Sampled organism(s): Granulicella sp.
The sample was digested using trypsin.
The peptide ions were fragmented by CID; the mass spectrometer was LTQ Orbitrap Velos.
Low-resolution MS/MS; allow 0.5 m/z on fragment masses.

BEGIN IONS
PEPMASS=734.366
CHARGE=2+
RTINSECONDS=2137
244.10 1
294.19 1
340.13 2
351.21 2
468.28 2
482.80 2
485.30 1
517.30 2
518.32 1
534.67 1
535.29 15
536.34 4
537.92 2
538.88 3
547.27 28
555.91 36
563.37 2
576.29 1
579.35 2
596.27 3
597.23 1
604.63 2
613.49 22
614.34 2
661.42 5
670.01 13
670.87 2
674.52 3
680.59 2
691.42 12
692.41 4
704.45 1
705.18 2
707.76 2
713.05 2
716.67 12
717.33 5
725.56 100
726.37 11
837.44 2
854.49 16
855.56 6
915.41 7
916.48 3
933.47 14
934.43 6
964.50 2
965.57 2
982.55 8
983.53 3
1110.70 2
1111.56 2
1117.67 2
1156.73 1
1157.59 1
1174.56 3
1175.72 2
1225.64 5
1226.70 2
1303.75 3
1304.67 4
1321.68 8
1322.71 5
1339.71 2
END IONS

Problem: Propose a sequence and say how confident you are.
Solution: {"ELDQQYRPSGFK": "near certain"}

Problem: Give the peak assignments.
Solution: 294.19 (y2); 351.21 (y3); 482.80 (y8-H2O++); 517.30 (y5-H2O); 535.29 (y5); 536.34 (y5 isotope); 547.27 (y9-H2O++ or y9-NH3++); 555.91 (y9++); 596.27 (b5-H2O); 613.49 (y10++); 670.01 (y11++); 674.52 (y6-NH3); 691.42 (y6); 692.41 (y6 isotope); 725.56 (parent-H2O++); 837.44 (y7-NH3); 854.49 (y7); 855.56 (y7 isotope); 915.41 (b7-H2O); 933.47 (b7); 934.43 (b7 isotope); 965.57 (y8-NH3); 982.55 (y8); 983.53 (y8 isotope); 1117.67 (b9); 1174.56 (b10); 1175.72 (b10 isotope); 1225.64 (y10); 1226.70 (y10 isotope); 1303.75 (b11-H2O); 1304.67 (b11-NH3)

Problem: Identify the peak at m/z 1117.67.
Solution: The peak at m/z 1117.67 belongs to b9, i.e. the first 9 residues (ELDQQYRPS), charge 1+.

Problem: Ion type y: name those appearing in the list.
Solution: y2, y3, y5, y6, y7, y8, y9, y10 and y11.

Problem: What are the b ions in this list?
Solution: b7, b9 and b10.

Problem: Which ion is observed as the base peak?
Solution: For m/z 725.56, the assignment is parent-H2O++: the whole peptide after loss of water.